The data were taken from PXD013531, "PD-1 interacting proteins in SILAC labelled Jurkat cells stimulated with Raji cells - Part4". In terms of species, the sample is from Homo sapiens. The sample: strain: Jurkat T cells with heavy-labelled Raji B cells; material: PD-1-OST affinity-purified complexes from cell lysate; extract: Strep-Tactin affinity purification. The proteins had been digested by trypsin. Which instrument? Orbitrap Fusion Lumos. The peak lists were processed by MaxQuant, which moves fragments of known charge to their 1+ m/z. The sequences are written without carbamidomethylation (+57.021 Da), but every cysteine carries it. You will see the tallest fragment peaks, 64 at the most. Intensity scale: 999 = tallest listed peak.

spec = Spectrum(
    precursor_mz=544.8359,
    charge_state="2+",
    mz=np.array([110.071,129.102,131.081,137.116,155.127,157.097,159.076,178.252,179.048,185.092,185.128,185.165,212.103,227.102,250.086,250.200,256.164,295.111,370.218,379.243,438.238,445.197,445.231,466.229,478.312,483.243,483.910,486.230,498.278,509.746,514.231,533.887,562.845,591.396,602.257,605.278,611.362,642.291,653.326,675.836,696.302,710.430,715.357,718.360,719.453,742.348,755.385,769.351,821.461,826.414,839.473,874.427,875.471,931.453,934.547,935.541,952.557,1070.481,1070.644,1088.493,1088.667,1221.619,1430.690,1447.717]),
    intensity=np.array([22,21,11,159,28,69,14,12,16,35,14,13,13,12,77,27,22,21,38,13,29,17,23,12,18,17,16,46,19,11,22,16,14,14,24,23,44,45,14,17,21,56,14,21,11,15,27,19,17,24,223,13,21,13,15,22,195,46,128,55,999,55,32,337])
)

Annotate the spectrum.
mz,ion
137.116,y1-H2O
155.127,y1
250.200,b2
370.218,y3
379.243,b3
478.312,b4
498.278,y4
591.396,b5
611.362,y5
710.430,y6
719.453,b6
821.461,y7-H2O
839.473,y7
934.547,b8
952.557,y8
1088.667,prec

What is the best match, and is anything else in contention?
K(+8)LEVLQSQK(+8)
Conf.: 99%